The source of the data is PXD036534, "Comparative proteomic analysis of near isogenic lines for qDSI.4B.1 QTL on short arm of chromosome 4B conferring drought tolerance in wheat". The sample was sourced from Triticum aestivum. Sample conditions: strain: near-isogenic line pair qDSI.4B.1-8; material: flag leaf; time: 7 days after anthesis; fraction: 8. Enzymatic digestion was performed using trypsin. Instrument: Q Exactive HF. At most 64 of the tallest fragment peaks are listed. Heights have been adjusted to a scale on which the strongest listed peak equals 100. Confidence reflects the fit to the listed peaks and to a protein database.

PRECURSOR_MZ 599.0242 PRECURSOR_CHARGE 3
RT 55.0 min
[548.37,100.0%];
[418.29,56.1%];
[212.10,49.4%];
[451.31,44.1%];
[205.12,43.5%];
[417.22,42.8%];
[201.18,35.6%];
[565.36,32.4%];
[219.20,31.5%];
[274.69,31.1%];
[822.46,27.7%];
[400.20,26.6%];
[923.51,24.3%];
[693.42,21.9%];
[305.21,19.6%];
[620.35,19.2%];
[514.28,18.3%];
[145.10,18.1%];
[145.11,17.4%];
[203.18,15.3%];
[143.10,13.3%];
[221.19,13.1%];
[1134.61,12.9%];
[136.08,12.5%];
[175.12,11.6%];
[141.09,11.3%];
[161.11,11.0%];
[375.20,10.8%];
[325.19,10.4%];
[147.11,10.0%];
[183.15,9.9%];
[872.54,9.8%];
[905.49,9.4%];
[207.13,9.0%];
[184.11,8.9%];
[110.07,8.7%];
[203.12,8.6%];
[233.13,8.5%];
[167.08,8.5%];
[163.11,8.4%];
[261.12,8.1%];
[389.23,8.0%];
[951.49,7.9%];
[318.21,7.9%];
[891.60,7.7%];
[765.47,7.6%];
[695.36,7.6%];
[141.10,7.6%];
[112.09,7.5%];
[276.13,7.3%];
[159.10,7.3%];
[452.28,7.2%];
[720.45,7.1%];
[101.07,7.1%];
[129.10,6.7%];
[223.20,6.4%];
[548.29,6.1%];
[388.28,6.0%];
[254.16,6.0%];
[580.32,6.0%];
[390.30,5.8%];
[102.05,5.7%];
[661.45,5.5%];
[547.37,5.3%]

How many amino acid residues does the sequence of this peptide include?
It has 10 residues.

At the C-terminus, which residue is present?
K (lysine).

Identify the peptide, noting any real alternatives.
[+304.2054]-IFQETPNLPK[+304.2054] (firm)

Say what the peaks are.
m/z 101.07: imm(Q)
m/z 102.05: imm(E)
m/z 274.69: y_2++
m/z 305.21: tag ion
m/z 325.19: int PNL
m/z 390.30: a_1
m/z 418.29: b_1
m/z 451.31: y_1
m/z 548.37: y_2
m/z 565.36: b_2
m/z 661.45: y_3
m/z 693.42: b_3
m/z 822.46: b_4
m/z 872.54: y_5
m/z 905.49: b_5-H2O
m/z 923.51: b_5
m/z 1134.61: b_7

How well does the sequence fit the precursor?
By calculation the m/z is 599.0240, which means an error of +0.4 ppm.

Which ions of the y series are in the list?
y1, y2, y3 and y5.

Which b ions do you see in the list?
b1, b2, b3, b4, b5 and b7.

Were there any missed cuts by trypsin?
The peptide contains none.